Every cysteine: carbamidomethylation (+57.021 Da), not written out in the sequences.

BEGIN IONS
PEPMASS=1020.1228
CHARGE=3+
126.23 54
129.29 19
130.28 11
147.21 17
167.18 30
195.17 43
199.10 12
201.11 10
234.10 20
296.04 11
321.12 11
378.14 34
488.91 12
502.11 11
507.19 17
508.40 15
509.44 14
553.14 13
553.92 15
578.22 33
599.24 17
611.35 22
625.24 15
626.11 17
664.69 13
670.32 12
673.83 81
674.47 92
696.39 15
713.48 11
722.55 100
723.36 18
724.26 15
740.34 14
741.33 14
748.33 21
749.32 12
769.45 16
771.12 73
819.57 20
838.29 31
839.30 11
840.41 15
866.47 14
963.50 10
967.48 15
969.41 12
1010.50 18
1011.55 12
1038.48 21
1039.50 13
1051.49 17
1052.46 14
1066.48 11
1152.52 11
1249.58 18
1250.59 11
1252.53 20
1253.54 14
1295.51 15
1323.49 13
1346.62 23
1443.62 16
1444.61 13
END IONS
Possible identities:
* (+42.01)-SSS(+79.97)PSRNPTNAEAPPPPPTSTDAVAEGSSK, 50%
* (+42.01)-SS(+79.97)SPSRNPTNAEAPPPPPTSTDAVAEGSSK, 20%
* (+42.01)-SSSPS(+79.97)RNPTNAEAPPPPPTSTDAVAEGSSK, 20%
* (+42.01)-S(+79.97)SSPSRNPTNAEAPPPPPTSTDAVAEGSSK, 10%
The fragments leave the site open.
Protein's organism: Arabidopsis thaliana; Measured neutral mass: 3057.347 Da
Peak annotations (first sequence): 147.21: y1 +K, 234.10: y2 +S, 321.12: y3 +S, 378.14: y4 +G, 507.19: y5 +E, 578.22: y6 +A, 748.33: y8 +AV, 1051.49: y11 +STD, 1152.52: y12 +T, 1249.58: y13 +P, 625.24: y13^2, 1346.62: y14 +P, 673.83: y14^2, 1443.62: y15 +P, 722.55: y15^2, 771.12: y16^2 +P, 819.57: y17^2 +P, 838.29: b7, 611.35: b11^2, 713.48: y15-H2O^2, 199.10: b2-H2O, 740.34: b7-H3PO4, 1252.53: b12-H3PO4, 1323.49: b13-H3PO4, 749.32: y8 13C, 839.30: b7 13C, 1250.59: y13 13C, 1253.54: b12-H3PO4 13C, 1444.61: y15 13C

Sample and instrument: The sample comes from Arabidopsis thaliana. Experimental condition: material: seedlings; medium: half-strength Murashige and Skoog agar with 1% sucrose; setting: 12 h light:12 h dark, 22 °C. MS/MS acquired on Orbitrap Fusion Lumos. Expect fragment mass errors of up to 0.5 m/z.